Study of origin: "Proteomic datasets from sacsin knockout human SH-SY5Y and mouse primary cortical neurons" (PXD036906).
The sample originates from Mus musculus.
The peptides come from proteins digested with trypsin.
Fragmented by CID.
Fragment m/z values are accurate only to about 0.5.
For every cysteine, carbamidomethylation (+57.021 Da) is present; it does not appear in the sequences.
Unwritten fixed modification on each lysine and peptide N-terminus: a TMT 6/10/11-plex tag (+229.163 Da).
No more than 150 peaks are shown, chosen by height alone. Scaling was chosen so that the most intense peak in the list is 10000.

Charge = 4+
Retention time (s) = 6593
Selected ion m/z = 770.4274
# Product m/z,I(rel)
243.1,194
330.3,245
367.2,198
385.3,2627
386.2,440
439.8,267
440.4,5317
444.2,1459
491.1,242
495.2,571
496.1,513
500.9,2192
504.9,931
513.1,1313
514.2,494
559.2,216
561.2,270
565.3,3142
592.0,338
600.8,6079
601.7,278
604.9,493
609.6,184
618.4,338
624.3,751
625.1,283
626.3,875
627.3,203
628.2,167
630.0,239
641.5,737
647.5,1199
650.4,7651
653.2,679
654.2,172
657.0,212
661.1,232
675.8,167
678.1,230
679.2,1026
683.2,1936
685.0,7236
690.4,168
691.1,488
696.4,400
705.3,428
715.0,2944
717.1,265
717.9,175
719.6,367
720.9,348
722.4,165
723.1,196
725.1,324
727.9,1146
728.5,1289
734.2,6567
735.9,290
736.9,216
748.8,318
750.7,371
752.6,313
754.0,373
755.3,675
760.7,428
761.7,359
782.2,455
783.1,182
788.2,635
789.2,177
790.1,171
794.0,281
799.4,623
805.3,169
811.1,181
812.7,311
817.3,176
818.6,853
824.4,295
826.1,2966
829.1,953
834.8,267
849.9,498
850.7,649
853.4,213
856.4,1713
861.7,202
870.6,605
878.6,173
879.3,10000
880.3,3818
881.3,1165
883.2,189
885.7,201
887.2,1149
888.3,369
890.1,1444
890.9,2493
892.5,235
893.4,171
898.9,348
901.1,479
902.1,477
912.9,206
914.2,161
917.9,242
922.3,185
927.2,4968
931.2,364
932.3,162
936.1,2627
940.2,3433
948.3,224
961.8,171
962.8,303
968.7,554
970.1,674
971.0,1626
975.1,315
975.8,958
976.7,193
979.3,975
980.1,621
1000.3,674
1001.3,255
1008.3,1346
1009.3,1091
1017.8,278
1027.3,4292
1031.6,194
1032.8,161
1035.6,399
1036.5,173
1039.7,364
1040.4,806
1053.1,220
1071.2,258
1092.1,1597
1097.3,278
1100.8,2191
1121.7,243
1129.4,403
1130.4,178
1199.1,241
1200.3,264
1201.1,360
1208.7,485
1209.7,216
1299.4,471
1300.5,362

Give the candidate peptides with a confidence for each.
1. SELASAVLEAVENNTLSIEPVGLQPIR (99%)

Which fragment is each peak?
385.3 (y3); 386.2 (y3 isotope); 440.4 (y8²⁺); 444.2 (b7²⁺); 500.9 (b8²⁺); 504.9 (y9²⁺); 513.1 (y4); 514.2 (y4 isotope); 559.2 (b3); 565.3 (b9²⁺); 600.8 (b10²⁺); 626.3 (y5); 627.3 (y5 isotope); 650.4 (b11²⁺); 683.2 (y6); 715.0 (b12²⁺); 717.1 (b5); 782.2 (y7); 783.1 (y7 isotope); 788.2 (b6); 789.2 (b6 isotope); 826.1 (y15²⁺); 829.1 (b14²⁺); 879.3 (y8); 880.3 (y8 isotope); 887.2 (b7); 888.3 (b7 isotope); 890.9 (y16²⁺); 927.2 (b16-H2O²⁺); 936.1 (b16²⁺); 940.2 (y17²⁺); 975.8 (y18²⁺); 979.3 (b17²⁺); 1000.3 (b8); 1001.3 (b8 isotope); 1008.3 (y9); 1009.3 (y9 isotope); 1040.4 (y19²⁺); 1100.8 (b19²⁺); 1129.4 (b9); 1130.4 (b9 isotope); 1200.3 (b10); 1208.7 (y11); 1209.7 (y11 isotope); 1299.4 (b11); 1300.5 (b11 isotope)